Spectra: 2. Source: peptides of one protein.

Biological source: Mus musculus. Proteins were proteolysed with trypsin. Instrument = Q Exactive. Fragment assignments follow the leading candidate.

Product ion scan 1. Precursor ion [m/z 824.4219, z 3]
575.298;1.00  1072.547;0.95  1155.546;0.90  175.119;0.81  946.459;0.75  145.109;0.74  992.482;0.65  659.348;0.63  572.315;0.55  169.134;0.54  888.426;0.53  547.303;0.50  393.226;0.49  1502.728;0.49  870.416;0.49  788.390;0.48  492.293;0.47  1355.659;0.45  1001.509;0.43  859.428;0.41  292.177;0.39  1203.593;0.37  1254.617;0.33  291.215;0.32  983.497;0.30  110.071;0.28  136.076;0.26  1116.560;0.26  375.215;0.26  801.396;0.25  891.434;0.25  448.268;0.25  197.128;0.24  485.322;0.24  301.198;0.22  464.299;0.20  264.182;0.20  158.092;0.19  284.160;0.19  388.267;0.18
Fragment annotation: 145.109: whole tag | 158.092: y1-17 | 169.134: int(PV-28) | 175.119: y1 | 197.128: int(PV) | 284.160: int(PVS) | 547.303: a3 | 572.315: y6 | 575.298: b3 | 659.348: y7 | 788.390: y8 | 801.396: b5 | 859.428: y9 | 870.416: b6-18 | 888.426: b6 | 946.459: y10 | 983.497: b7-18 | 1001.509: b7 | 1072.547: b8 | 1116.560: y12 | 1203.593: y13
Shortlist: {"(ac)-MEK(itraq4)PESLAPVSGLSAESPGGVSR": "99%"}

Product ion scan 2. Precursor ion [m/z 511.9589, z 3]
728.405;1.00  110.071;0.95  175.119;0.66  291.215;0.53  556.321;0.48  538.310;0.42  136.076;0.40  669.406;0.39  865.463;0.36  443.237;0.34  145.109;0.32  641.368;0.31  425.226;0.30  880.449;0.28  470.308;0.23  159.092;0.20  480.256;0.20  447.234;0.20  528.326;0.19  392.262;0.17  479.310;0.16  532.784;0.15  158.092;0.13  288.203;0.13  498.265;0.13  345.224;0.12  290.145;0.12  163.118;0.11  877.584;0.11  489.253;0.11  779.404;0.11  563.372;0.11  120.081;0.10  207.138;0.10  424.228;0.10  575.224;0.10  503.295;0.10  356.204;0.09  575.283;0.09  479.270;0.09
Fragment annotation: 110.071: imm. H | 145.109: whole tag | 158.092: y1-17 | 175.119: y1 | 356.204: b3 | 424.228: y8-18^2 | 425.226: b4-18 | 443.237: b4 | 470.308: y4 | 528.326: a5 | 532.784: b10^2 | 538.310: b5-18 | 556.321: b5 | 641.368: y6 | 669.406: b6 | 728.405: y7 | 865.463: y8
Shortlist: {"(itraq4)-GPGSLLHSGNPVVR": "99%"}

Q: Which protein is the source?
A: RIKEN cDNA 2810408A11 gene (2810408A11Rik, Q6NSU2).

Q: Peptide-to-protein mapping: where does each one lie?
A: MEKPESLAPVSGLSAESPGGVSR (1-23), GPGSLLHSGNPVVR (47-60).

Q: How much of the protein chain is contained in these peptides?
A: Coverage by residue: 37 of 435 (9%).